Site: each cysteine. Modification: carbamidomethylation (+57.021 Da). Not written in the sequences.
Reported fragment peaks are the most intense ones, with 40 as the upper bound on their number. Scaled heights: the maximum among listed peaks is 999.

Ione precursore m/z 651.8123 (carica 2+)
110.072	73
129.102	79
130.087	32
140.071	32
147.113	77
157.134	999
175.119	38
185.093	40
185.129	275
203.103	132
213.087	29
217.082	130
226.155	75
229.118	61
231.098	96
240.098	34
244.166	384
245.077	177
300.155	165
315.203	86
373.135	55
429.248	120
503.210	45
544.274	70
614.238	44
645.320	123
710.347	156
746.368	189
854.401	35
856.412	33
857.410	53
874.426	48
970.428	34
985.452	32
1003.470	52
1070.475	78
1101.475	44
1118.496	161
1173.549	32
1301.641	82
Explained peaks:
* 157.134 = a(2)
* 244.166 = y(2)
* 185.129 = b(2)
* 746.368 = y(7)
* 245.077 = internal-DE
* 300.155 = b(3)
* 1118.496 = y(10)
* 203.103 = internal-TT
* 217.082 = internal-TD
* 645.320 = y(6)
* 429.248 = y(4)
* 315.203 = y(3)
* 129.102 = y(1)-H2O
* 147.113 = y(1)
* 226.155 = y(2)-H2O
* 544.274 = y(5)
* 229.118 = internal-ID
* 373.135 = internal-DEQ
* 1003.470 = y(9)
* 874.426 = y(8)
* 1101.475 = y(10)-NH3
* 185.093 = internal-TT-H2O
* 856.412 = y(8)-H2O
* 985.452 = y(9)-H2O
* 130.087 = y(1)-NH3
Hits:
* AIDEQTTDNAPK | 0.99
Modifications: none; Formula: C53H87N15O23; Theoretical neutral mass: 1301.6099 Da; Stretches of unproven order: A1-I2

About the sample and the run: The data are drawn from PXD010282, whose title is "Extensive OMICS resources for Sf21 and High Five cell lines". Species in the dataset: Spodoptera frugiperda and Trichoplusia ni. Recorded for this sample: strain: Sf21; material: cells; extract: tryptic peptides, high pH reversed-phase prefractionated; method: MaxQuant Andromeda peak list, HCD FTMS. The protein sample was treated with trypsin for digestion. The software merged each recognised isotope cluster into one peak at charge 1.